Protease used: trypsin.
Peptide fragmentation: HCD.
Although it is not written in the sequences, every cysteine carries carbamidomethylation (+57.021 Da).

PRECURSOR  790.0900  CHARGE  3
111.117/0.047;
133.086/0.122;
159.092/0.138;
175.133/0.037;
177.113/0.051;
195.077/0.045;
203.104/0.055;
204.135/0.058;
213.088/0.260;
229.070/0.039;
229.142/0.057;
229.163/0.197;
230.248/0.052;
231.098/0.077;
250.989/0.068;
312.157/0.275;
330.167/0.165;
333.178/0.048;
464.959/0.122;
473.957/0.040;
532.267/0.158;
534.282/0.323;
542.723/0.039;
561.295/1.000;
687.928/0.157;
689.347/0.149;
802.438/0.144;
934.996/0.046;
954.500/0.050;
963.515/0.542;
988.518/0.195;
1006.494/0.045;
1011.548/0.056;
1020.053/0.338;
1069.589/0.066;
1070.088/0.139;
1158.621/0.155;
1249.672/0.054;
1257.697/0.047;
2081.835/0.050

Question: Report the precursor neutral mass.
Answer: Mass (neutral) 2367.248 Da, computed as (m/z − 1.00728) × 3.

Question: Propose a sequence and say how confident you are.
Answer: ETVLGSDRPGVVGIWLNLEEGK
Probability: 0.99

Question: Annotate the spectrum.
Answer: 963.515 -> y18²⁺, 1020.053 -> y19²⁺, 312.157 -> b3-H2O, 213.088 -> b2-H2O, 988.518 -> y8, 330.167 -> b3, 1158.621 -> y10, 689.347 -> y6, 802.438 -> y7, 1070.088 -> y20²⁺ M+1, 159.092 -> imm W, 231.098 -> b2, 1069.589 -> y20²⁺, 204.135 -> y2, 1011.548 -> y19-NH3²⁺, 203.104 -> a2, 1249.672 -> b13-H2O, 954.500 -> y18-H2O²⁺, 333.178 -> y3, 1257.697 -> y11, 934.996 -> y17²⁺

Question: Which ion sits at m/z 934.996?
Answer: Ion: y17²⁺. m/z: 934.996. Corresponds to the last 17 residues (SDRPGVVGIWLNLEEGK), charge 2+.

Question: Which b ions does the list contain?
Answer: b2 and b3.

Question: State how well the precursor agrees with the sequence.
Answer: The mass error is +2.0 ppm, as the calculated m/z is 790.0884.

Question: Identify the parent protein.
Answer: E3 ubiquitin-protein ligase RNF135 (RNF135, Q8IUD6), residues 365 to 386.